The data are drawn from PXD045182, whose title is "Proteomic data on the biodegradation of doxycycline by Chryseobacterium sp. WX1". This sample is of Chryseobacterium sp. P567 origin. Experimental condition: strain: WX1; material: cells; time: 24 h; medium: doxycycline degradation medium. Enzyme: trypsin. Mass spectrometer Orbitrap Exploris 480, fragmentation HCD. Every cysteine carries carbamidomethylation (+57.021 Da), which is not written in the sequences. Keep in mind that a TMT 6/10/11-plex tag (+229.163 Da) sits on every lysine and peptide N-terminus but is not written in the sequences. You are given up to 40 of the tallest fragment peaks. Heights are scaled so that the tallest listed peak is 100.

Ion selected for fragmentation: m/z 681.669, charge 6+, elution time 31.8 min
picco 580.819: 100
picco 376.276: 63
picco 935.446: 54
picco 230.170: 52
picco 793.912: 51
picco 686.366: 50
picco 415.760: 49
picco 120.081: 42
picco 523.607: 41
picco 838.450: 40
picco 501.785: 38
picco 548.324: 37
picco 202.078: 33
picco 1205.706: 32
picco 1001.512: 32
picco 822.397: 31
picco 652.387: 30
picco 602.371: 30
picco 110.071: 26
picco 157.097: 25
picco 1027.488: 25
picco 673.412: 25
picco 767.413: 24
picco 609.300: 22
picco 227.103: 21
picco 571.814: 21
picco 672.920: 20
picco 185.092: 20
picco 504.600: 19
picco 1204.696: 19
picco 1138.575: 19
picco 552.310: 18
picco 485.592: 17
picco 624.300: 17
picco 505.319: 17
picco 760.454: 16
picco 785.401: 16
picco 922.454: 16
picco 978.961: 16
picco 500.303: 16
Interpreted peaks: 376.276 [y1] | 505.319 [y2] | 652.387 [y3] | 767.413 [y4] | 838.450 [y5] | 1001.512 [y6] | 1138.575 [y7] | 822.397 [y11++] | 935.446 [y13++] | 978.961 [y14++] | 1027.488 [y15++] | 415.760 [b4++] | 501.785 [b6++] | 552.310 [b7++] | 580.819 [b8++] | 686.366 [b10++] | 793.912 [b13++] | 571.814 [b8-H2O++] | 785.401 [b13-NH3++] | 922.454 [b16-H2O++] | 157.097 [int(PS-CO)] | 185.092 [int(PS)] | 227.103 [int(PE)] | 110.071 [H immonium] | 120.081 [F immonium] | 230.170 [whole tag]
Proposed peptide: KAGN(deam)GDTGPNTGGMGSVAPSPEFTQEHYADFEK
Certainty: 0.95
Modified residues: deamidation on N4; Elemental formula: C169[13C]12H273N42[15N]3O60S; Calculated monoisotopic mass: 4083.9729 Da; Explained intensity: 72%; Cleavages seen: 17 of 32; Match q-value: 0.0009; Protein: Phosphoribosylamine--glycine ligase (purD, A0A0N0ZY82); Protein positions: 213-245; Neutral mass: 4083.970 Da; Order taken from the database: K1-N4, G5-D6, P9-N10, T11-G13, M14-A18, P21-E22, F23-E26